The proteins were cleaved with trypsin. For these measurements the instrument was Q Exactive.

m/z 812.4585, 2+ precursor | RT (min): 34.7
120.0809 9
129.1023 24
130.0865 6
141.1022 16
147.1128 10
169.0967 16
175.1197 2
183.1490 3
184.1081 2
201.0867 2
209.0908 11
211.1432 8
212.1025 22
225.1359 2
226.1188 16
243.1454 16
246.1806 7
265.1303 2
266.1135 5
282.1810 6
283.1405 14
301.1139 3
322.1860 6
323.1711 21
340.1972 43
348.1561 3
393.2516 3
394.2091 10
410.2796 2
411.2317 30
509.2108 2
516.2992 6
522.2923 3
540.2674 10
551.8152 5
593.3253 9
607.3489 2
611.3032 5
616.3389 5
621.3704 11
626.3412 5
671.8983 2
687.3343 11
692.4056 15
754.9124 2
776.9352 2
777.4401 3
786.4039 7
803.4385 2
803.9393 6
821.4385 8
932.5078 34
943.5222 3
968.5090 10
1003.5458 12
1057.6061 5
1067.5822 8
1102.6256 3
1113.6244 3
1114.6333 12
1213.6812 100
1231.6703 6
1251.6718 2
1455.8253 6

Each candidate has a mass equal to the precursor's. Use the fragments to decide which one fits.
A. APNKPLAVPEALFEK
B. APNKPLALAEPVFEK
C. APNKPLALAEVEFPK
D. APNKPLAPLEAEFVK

APNKPLAPLEAEFVK, option D. Ion matches (b and y): 12 for A, 15 for B, 12 for C and 21 for D.

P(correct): 99%
Peak annotations: 1213.6812 y11, 340.1972 int. PNK, 932.5078 y8, 411.2317 b4, 129.1023 y1-H2O, 212.1025 int. PN, 169.0967 b2, 141.1022 a2, 243.1454 int. NK, 692.4056 b7, 283.1405 b3, 1003.5458 y9, 621.3704 b6, 687.3343 int. PLEAEF, 394.2091 b4-NH3, 147.1128 y1, 540.2674 int. PLEAE, 120.0809 F immonium, 593.3253 y5, 211.1432 int. PL, 246.1806 y2, 516.2992 b10^2, 1455.8253 y13, 282.1810 int. PLA, 803.9393 precursor-NH3^2, 1231.6703 b12, 130.0865 y1-NH3, 266.1135 b3-NH3, 616.3389 b12^2, 551.8152 b11^2, 183.1490 int. PL-CO, 522.2923 y4, 393.2516 y3, 1102.6256 b11, 348.1561 int. AEF, 777.4401 y14^2 iso1, 410.2796 int. KPLA, 265.1303 b3-H2O, 184.1081 int. PN-CO, 776.9352 y14^2, 607.3489 y11^2, 201.0867 int. EA